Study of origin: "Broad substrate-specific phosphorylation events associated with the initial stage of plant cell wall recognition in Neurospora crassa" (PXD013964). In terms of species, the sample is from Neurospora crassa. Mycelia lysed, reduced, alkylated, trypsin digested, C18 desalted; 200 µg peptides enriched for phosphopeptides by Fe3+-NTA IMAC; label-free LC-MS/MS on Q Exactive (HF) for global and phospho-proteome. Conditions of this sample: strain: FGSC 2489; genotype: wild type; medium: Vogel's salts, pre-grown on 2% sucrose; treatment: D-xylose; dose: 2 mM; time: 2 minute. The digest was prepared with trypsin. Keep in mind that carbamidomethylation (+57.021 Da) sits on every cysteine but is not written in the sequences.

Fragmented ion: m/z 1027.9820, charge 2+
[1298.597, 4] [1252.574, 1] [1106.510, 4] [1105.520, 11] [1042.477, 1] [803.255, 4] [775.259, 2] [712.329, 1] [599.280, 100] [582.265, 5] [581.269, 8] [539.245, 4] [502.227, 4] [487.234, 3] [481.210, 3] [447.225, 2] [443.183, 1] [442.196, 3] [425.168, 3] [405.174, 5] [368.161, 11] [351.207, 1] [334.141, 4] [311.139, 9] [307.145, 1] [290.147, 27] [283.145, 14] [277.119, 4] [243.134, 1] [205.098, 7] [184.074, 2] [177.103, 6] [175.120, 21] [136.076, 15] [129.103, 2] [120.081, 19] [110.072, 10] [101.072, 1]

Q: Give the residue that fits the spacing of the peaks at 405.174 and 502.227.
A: Peak-to-peak difference 97.053; matches proline (P), residue mass 97.053.

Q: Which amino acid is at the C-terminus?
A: R (arginine).

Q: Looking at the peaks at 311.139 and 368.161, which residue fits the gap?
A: With a residue mass of 57.021, glycine (G) matches the gap of 57.022.

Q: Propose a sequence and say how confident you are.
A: YFGFELGAQTNIDPPDDR 99%

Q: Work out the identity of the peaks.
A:
175.120,y1 +R
290.147,y2 +D
405.174,y3 +D
502.227,y4 +P
599.280,y5 +P
1042.477,y9
1298.597,y12 +GAQ
311.139,b2 +YF
368.161,b3 +G
581.269,y5-H2O
283.145,a2
177.103,internal FG-CO
205.098,internal FG
243.134,internal EL
277.119,internal FE
334.141,internal GFE
425.168,internal DPPD
447.225,internal GFEL
481.210,internal FGFE
101.072,imm(Q)
120.081,imm(F)
136.076,imm(Y)

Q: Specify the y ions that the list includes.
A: y1, y2, y3, y4, y5, y9 and y12.

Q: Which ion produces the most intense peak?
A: m/z: 599.280 | Ion: y5 | Description: the last 5 residues (PPDDR), charge 1+